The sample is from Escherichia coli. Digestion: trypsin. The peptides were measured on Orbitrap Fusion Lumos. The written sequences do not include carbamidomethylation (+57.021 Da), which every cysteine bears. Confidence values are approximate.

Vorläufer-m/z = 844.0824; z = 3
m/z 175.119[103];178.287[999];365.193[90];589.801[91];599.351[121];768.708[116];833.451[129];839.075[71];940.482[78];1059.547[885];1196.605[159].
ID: INHGDNPLDASTVHPEAYPVVER (90%)
Modifications: none | Formula: C110H168N32O37 | Monoisotopic mass: 2529.2248 Da | Intensity explained: 58% | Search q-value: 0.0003 | Protein match: Protein YhgF (yhgF, P46837) | Position in protein: 556-578
Assigned peaks:
  1059.547 y9
  1196.605 y10
  833.451 y7
  599.351 y5
  175.119 y1
  589.801 y10-18(2+)
  365.193 b3
  940.482 y17(2+)